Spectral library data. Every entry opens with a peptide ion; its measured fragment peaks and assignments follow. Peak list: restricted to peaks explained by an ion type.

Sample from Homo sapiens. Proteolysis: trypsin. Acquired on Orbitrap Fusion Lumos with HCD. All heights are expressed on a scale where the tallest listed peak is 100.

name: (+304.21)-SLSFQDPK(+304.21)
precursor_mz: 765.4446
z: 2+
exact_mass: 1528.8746
Mz: [305.214,364.250,392.246,451.319,477.335,487.320,505.330,548.372,564.366,574.351,592.362,645.386,663.399,711.435,721.420,739.430,756.443,756.933,774.431,791.457,839.493,867.488,938.525,964.504,965.490,982.514,1025.557,1079.577,1138.642]
h: [7.35,1.26,11.81,7.93,2.47,1.65,7.06,100.00,1.24,1.09,8.07,1.05,7.33,2.85,2.32,5.85,4.41,3.05,1.81,3.39,1.49,10.74,3.10,2.38,1.44,76.44,6.36,1.21,3.53]
ion: ["tag ion","a1","b1","y1","a2","b2-H2O","b2","y2","a3","b3-H2O","b3","y3-H2O","y3","a4","b4-H2O","b4","p-H2O++","p-NH3++","y4-NH3","y4","a5","b5","y5","b6-H2O","b6-NH3","b6","y6","b7","y7"]
Est. probability: 99%

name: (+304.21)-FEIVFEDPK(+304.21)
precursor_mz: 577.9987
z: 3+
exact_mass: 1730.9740
Mz: [120.081,219.149,227.066,245.076,247.144,249.123,274.689,277.118,305.214,332.203,392.145,451.319,452.282,548.372,581.324,663.399,666.413,694.408,765.482,774.432,792.441,793.476,912.550,939.509,940.543,1069.586,1184.612]
h: [37.52,5.07,2.07,1.54,2.83,9.50,46.17,11.38,5.05,3.53,13.45,32.08,6.87,100.00,40.53,14.37,6.90,74.02,4.69,2.40,6.18,64.94,2.41,4.50,7.89,2.85,8.03]
ion: ["Imm-F","int(VF-CO)","int(ED-H2O)","int(ED)","int(VF)","int(FE-CO)","y2++","int(FE)","tag ion","y3++","int(FED)","y1","b1","y2","b2","y3","a3","b3","a4","y4-H2O","y4","b4","a5","y5","b5","b6","b7"]
Est. probability: 99%

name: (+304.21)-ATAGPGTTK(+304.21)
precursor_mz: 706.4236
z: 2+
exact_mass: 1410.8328
Mz: [305.214,348.256,376.251,451.319,477.298,520.338,530.324,548.336,552.367,605.357,653.417,697.417,710.438,759.431,807.488,860.477,864.510,935.547,943.513,961.526,1018.583,1036.595]
h: [34.04,18.69,63.92,59.53,53.18,10.22,8.58,62.22,22.71,65.70,6.45,57.45,7.66,8.20,71.07,11.87,100.00,48.68,8.12,29.97,6.57,61.54]
ion: ["tag ion","a1","b1","y1","b2","a3","b3-H2O","b3","y2","b4","y3","p-H2O++","y4","b6","y5","b7","y6","y7","b8-H2O","b8","y8-H2O","y8"]
Est. probability: 99%